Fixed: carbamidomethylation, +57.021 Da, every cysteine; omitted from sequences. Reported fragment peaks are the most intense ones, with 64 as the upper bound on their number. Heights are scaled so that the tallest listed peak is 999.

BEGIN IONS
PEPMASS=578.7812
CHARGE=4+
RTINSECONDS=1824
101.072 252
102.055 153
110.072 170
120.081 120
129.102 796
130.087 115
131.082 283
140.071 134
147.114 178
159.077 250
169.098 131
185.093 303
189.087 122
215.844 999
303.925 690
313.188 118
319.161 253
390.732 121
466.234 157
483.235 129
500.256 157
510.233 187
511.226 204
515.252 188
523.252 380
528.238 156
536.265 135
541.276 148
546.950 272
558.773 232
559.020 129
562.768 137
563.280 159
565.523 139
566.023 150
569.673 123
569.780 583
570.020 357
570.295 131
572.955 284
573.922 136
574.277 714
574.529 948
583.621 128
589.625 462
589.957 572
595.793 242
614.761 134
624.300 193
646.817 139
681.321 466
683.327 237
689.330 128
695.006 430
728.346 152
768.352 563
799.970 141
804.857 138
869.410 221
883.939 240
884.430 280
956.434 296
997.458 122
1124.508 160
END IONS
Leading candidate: QTGTGTPSKSDKPASTSGTGFGDK 0.99
Precursor error: +1.3 ppm | Share of listed intensity explained: 47% | Protein match: Nuclear pore complex protein Nup153 (Nup153, E9Q3G8) | Stretches of unproven order: Q1-T2, G3-T6, P7-K12, P13-A14, G22-D23
Matched peaks:
mz,ion
574.529,prec-17^4
129.102,y1-18
574.277,prec-18^4
589.957,y18^3 iso1
768.352,y8
681.321,y7
589.625,y18^3
695.006,y22^3
523.252,y5
956.434,y10
319.161,y3
101.072,a1
883.939,y18^2
869.410,y9
624.300,y6
147.114,y1
1124.508,y12
466.234,y4
528.238,b6-18
562.768,y12^2
120.081,imm(F)
313.188,internal PSK
130.087,y1-17

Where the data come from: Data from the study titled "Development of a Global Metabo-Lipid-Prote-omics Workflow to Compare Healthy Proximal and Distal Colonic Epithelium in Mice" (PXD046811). Sample organism: Mus musculus. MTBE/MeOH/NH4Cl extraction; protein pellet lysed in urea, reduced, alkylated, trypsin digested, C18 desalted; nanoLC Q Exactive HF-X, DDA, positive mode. Conditions of this sample: genotype: wild type; health: healthy. Protease used: trypsin. Spectra from Q Exactive HF-X, fragmentation method HCD.